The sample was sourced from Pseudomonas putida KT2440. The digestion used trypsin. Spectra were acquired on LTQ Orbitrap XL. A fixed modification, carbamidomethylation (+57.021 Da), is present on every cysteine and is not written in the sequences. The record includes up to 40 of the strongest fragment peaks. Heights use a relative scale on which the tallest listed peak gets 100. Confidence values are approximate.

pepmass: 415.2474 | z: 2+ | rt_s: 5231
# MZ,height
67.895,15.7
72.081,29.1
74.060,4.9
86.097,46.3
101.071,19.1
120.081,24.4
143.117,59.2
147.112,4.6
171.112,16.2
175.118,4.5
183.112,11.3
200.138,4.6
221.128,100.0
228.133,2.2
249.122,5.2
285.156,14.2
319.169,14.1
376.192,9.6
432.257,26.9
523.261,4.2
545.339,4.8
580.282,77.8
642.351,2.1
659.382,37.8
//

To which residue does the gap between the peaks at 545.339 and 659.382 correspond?
The match is asparagine (N): gap 114.043, residue mass 114.043.

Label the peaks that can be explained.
{"72.081": "V immonium", "86.097": "L/I immonium", "143.117": "a2", "171.112": "b2", "175.118": "y1", "200.138": "internal NL-CO", "228.133": "internal NL", "285.156": "b3", "319.169": "y3", "432.257": "y4", "545.339": "y5", "642.351": "y6-NH3", "659.382": "y6"}

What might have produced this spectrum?
AVNLLGSR - 99%

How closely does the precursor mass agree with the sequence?
The mass error is -1.8 ppm, as the calculated m/z is 415.2482.

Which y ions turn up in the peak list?
y1, y3, y4, y5 and y6.

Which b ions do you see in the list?
b2 and b3.

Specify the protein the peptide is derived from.
HDOD domain-containing protein (PP_5126, Q88CQ4), residues 78 to 85.